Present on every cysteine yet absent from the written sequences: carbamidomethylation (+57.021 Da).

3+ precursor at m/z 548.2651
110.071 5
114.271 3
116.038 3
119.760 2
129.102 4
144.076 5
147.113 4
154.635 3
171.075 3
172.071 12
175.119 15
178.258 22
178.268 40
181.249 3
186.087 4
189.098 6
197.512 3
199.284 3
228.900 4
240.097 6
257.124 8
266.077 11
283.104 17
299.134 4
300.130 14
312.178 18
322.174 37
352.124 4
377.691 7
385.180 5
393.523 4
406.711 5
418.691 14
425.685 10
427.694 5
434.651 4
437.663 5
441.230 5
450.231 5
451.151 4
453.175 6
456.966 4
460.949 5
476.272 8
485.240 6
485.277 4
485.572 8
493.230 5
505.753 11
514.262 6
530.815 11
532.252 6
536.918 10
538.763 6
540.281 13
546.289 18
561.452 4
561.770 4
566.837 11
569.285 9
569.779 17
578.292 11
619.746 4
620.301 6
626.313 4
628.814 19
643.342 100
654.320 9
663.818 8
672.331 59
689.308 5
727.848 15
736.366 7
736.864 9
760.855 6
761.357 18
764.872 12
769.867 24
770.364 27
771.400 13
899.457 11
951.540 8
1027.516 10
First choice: NGQSTQQQQPPHHR [very high, 99%]
PTMs: none
Elemental formula: C66H103N27O23
Mass error: +0.9 ppm
Intensity explained: 55%
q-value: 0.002
Organism: Saccharomyces cerevisiae
Marked peaks:
ion	m/z
y(5)	643.342
y(11)^2	672.331
y(5)^2	322.174
y(10)^2	628.814
y(2)	312.178
y(4)	546.289
b(3)-NH3	283.104
y(9)-NH3^2	569.779
y(1)	175.119
y(12)-NH3^2	727.848
b(3)	300.130
y(6)	771.400
b(2)	172.071
y(13)^2	764.872
y(7)	899.457
y(8)-NH3^2	505.753
y(9)^2	578.292
y(8)	1027.516
y(12)^2 iso1	736.864
int. QQ	257.124
y(11)-NH3^2	663.818
y(6)-NH3^2	377.691
y(12)^2	736.366
y(8)^2	514.262
y(10)-NH3^2	620.301
a(2)	144.076
int. QQQ	385.180
y(7)^2	450.231
H immonium	110.071
y(5)-NH3	626.313
int. GQ	186.087

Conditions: Sample from Saccharomyces cerevisiae. Protein digestion was performed with trypsin. The instrument used was Orbitrap Fusion Lumos.